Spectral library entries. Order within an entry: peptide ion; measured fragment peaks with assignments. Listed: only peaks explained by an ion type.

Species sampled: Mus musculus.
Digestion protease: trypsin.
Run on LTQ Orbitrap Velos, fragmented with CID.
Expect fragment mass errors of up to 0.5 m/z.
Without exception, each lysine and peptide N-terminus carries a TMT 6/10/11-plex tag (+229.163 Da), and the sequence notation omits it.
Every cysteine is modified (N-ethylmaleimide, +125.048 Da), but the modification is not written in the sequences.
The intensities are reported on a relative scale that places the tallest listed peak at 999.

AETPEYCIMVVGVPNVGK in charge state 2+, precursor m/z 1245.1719
- [376.27,141] = y1
- [433.38,192] = y2
- [531.43,122] = b3
- [532.41,167] = y3
- [743.34,999] = y5
- [899.55,744] = y7
- [920.34,117] = b6
- [998.57,237] = y8
- [1228.66,109] = y10
- [1261.57,203] = b8
- [1262.53,105] = b8 13C
- [1392.67,193] = b9
- [1393.61,133] = b9 13C
- [1491.64,164] = b10
- [1590.71,347] = b11
- [1647.82,98] = b12
- [1746.82,232] = b13
Certainty: high

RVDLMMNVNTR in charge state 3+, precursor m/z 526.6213
- [300.73,999] = b3(2+)
- [390.26,44] = y3
- [422.74,107] = b5(2+)
- [488.35,72] = b6(2+)
- [489.26,76] = y4
- [490.19,20] = y4 13C
- [520.90,161] = precursor-H2O(3+)
- [545.31,144] = b7(2+)
- [583.36,63] = b3-NH3
- [594.80,77] = b8(2+)
- [600.33,20] = b3
- [603.39,162] = y5
- [604.39,25] = y5 13C
- [651.93,159] = b9(2+)
- [696.41,97] = b4-NH3
- [702.45,64] = b10(2+)
- [734.33,144] = y6
- [735.37,24] = y6 13C
- [844.53,23] = b5
- [865.42,72] = y7
- [978.47,361] = y8
- [979.45,76] = y8 13C
Certainty: high

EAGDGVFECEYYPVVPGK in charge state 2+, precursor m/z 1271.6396
- [376.28,96] = y1
- [530.37,999] = y3
- [531.35,313] = y3 13C
- [602.33,340] = b4
- [603.37,155] = b4 13C
- [629.42,142] = y4
- [758.42,131] = b6
- [759.33,56] = b6 13C
- [825.56,454] = y6
- [826.51,281] = y6 13C
- [905.41,61] = b7
- [988.59,111] = y7
- [1034.47,167] = b8
- [1035.40,95] = b8 13C
- [1151.76,66] = y8
- [1391.46,82] = b10
- [1508.71,76] = y10
- [1509.66,60] = y10 13C
- [1554.53,280] = b11
- [1689.85,51] = a12
- [1717.58,440] = b12
Certainty: high

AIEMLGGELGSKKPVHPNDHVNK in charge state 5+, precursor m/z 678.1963
- [376.14,60] = y1
- [473.24,87] = y2-NH3
- [490.27,396] = y2
- [491.21,64] = y2 13C
- [526.76,235] = y7(2+)
- [543.34,187] = b3
- [589.33,198] = y3
- [693.56,319] = y10(2+)
- [700.50,606] = b14(3+)
- [748.89,197] = y14(3+)
- [779.32,999] = b16(3+)
- [786.66,120] = y15(3+)
- [887.96,498] = b19(3+)
- [1030.46,88] = b8
Certainty: high